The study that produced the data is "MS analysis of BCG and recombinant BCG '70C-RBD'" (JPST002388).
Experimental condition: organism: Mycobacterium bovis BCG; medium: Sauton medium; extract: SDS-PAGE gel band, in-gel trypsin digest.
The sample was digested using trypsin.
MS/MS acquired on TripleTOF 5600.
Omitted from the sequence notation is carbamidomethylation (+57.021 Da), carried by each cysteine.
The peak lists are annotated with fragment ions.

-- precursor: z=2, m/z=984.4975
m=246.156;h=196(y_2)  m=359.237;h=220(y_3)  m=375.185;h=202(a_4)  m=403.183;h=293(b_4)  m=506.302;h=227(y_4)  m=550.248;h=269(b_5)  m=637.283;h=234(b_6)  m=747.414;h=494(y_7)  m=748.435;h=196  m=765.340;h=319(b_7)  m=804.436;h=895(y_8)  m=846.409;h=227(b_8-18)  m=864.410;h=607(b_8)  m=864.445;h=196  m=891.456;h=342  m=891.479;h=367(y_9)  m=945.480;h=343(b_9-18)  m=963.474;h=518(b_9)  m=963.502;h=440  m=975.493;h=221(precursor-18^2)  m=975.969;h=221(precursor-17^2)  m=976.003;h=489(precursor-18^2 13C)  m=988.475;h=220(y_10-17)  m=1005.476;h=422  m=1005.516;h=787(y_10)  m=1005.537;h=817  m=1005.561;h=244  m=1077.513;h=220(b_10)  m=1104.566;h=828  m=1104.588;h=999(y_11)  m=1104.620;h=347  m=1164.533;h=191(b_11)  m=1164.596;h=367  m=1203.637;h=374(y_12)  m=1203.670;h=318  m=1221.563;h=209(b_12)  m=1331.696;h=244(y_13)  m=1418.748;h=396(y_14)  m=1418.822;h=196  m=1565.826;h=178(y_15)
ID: SSDLFSQVVNSGPGSFLAR
Reliability: 0.99
PTMs: none | Calculated mass: 1966.9749 Da | Precursor mass error: +2.8 ppm | Bonds covered: 12 of 18 | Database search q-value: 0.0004 | Precursor neutral mass: 1966.980 Da | Residues the ladder does not order: S1-L4, P13-S15, A18-R19